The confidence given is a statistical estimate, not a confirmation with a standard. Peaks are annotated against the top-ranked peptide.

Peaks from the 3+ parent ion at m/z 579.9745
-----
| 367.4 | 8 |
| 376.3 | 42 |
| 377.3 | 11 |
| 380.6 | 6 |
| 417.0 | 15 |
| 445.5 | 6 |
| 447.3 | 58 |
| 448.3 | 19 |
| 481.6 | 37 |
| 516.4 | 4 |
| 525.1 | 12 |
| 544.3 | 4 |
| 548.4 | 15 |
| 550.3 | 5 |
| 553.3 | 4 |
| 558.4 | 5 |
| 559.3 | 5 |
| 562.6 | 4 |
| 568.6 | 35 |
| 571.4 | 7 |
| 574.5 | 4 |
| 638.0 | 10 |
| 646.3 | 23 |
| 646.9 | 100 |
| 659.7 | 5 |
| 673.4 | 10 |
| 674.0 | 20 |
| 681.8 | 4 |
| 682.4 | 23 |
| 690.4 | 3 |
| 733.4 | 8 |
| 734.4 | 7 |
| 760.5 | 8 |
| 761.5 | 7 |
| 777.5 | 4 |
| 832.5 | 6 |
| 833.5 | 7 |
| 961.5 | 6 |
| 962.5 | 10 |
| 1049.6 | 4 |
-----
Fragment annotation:
mz,ion
367.4,b4++
376.3,y1
377.3,y1 M+1
417.0,b5++
447.3,y2
448.3,y2 M+1
481.6,b6++
525.1,b7++
559.3,y3-NH3
646.3,b9++
681.8,b10++
690.4,y4
733.4,b4
760.5,y5-NH3
777.5,y5
832.5,b5
961.5,b6
Best candidate: [TMT6plex]-VQEM[Oxidation]VESNEAK[TMT6plex] (prob. 99%)
PTMs: a TMT 6/10/11-plex tag on the N-terminus, oxidation on M4 and a TMT 6/10/11-plex tag on K11
Calculated mass: 1736.9020 Da
Backbone bonds with an ion: 6 of 10
Order taken from the database: V1-M4, N8-E9

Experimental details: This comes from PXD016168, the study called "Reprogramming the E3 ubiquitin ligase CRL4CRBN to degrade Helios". In terms of species, the sample is from Homo sapiens. The protease used was trypsin. Fragment spectra were generated by CID and measured on Orbitrap Fusion Lumos. Fragment m/z values are accurate only to about 0.5.